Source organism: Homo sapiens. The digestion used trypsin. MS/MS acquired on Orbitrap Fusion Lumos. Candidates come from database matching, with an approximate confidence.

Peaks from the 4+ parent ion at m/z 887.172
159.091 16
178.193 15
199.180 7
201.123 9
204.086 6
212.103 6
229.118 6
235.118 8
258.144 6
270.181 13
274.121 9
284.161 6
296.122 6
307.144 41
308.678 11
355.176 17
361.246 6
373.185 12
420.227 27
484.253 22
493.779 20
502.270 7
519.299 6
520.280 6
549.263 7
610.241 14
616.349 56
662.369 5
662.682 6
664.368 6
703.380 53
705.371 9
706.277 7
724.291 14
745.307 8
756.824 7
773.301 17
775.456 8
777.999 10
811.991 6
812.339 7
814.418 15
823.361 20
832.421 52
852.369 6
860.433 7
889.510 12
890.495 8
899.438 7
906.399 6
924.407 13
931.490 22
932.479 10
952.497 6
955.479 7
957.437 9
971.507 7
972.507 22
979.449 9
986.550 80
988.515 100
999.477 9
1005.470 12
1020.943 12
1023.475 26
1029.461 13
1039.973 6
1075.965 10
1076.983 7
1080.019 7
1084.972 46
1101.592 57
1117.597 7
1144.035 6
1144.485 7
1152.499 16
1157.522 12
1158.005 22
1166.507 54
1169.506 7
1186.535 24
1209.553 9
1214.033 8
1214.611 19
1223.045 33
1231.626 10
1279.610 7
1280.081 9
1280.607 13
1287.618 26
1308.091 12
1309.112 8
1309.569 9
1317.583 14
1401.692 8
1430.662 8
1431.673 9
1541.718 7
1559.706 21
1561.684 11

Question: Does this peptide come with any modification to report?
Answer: Yes, this peptide carries carbamidomethylation on C18 and carbamidomethylation on C30.

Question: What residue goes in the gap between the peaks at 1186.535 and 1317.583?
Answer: Gap of 131.048 observed, consistent with residue mass 131.040 for methionine (M).

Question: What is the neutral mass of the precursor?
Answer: 3544.659 Da; that is (m/z − 1.00728) times 4.

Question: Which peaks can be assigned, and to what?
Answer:
y2: 307.144
y3: 420.227
y4: 519.299
y5: 616.349
y5 2+: 308.678
y6: 703.380
y7: 832.421
y8: 931.490
y9: 988.515
y10: 1101.592
b7: 724.291
b8: 823.361
b9: 924.407
b10: 1023.475
b11: 1186.535
b12: 1317.583
b13: 1430.662
b14: 1559.706
b18 2+: 1020.943
b19 2+: 1084.972
b20 2+: 1166.507
b20 3+: 777.999
b21 2+: 1223.045
b23 2+: 1308.091
y4-NH3: 502.270
y7-H2O: 814.418
b7-H2O: 706.277
b9-H2O: 906.399
b10-H2O: 1005.470
b19-H2O 2+: 1075.965
b21-H2O 2+: 1214.033
int VT: 201.123
int VE: 229.118
int PH: 235.118
int LGV: 270.181
int IC[+57.0215]: 274.121
int SPV: 284.161
int PHSC[+57.0215]Q: 610.241
int PHSC[+57.0215]QY: 773.301
b13 isotope: 1431.673

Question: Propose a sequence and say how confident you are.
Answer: ESDSPHAVTVYMLEPHSC[+57.0215]QYILGVESPVIC[+57.0215]K
Chance of being right: 0.99
Could also be: none in contention

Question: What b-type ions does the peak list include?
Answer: b7, b8, b9, b10, b11, b12, b13, b14, b18, b19, b20, b21 and b23.